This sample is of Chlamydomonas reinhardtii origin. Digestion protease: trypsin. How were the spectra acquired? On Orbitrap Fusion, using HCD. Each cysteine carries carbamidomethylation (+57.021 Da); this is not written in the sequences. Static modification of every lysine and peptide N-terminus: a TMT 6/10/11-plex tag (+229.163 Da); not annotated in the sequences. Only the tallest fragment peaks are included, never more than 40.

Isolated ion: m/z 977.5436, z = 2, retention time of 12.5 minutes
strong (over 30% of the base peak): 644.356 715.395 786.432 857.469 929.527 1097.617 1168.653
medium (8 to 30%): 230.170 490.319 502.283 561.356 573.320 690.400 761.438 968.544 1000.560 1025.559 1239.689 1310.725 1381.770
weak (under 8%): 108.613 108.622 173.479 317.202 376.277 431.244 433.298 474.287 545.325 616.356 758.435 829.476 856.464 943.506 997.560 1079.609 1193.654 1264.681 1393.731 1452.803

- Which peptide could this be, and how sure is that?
  - SGGAAAAAAPAPAAEAGGK	99%

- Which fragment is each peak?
  - tag ion, 230.170
- b1, 317.202
- y1, 376.277
- b3, 431.244
- y2, 433.298
- a4, 474.287
- y3, 490.319
- b4, 502.283
- a5, 545.325
- y4, 561.356
- b5, 573.320
- b6, 644.356
- y5, 690.400
- b7, 715.395
- a8, 758.435
- y6, 761.438
- b8, 786.432
- a9, 829.476
- b9, 857.469
- y8, 929.527
- prec-H2O 2+, 968.544
- a11, 997.560
- y9, 1000.560
- b11, 1025.559
- y10-H2O, 1079.609
- y10, 1097.617
- y11, 1168.653
- b13, 1193.654
- y12, 1239.689
- b14, 1264.681
- y13, 1310.725
- y14, 1381.770
- b15, 1393.731
- y15, 1452.803

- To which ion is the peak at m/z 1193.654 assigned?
  m/z 1193.654: b13, the first 13 residues (SGGAAAAAAPAPA), charge 1+.

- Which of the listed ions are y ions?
  y1, y2, y3, y4, y5, y6, y8, y9, y10, y11, y12, y13, y14 and y15.

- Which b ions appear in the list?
  b1, b3, b4, b5, b6, b7, b8, b9, b11, b13, b14 and b15.

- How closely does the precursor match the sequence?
  Calculation gives m/z 977.5415, hence an error of +2.1 ppm.